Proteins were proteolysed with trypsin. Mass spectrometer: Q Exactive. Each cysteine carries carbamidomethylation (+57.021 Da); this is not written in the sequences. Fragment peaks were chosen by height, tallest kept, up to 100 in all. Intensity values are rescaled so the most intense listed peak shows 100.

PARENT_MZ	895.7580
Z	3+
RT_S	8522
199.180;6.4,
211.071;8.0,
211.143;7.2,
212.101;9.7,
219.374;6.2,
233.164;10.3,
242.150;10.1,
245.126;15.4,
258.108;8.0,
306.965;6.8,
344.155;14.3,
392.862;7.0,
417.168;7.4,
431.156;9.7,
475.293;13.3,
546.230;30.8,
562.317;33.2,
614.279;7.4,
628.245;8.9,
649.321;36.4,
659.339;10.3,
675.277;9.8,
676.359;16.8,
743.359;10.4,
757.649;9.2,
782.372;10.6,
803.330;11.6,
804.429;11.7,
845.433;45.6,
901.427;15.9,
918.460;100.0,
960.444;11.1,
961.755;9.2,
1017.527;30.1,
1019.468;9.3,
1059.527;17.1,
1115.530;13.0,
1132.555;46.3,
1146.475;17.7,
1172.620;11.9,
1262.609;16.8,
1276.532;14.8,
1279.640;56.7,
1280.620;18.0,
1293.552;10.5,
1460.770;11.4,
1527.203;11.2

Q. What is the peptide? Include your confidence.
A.
- GTANPFWDEQFLFDVNQNSSQLK, 99%

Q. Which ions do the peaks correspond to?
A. b3-H2O (212.101), internal-QL (242.150), internal-PF (245.126), internal-EQ (258.108), b4 (344.155), internal-QNSS (417.168), internal-WDE (431.156), internal-PFWD (546.230), y5 (562.317), y6-NH3 (659.339), internal-PFWDE (675.277), y6 (676.359), internal-PFWDEQ (803.330), y7 (804.429), y8-NH3 (901.427), y8 (918.460), y9 (1017.527), y10-NH3 (1115.530), y10 (1132.555), b10 (1146.475), y11-NH3 (1262.609), b11-NH3 (1276.532), b11 (1293.552)

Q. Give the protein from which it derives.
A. C2 domain-containing protein (MEDL_63189, A0A8S3V1I7), residues 657 to 679.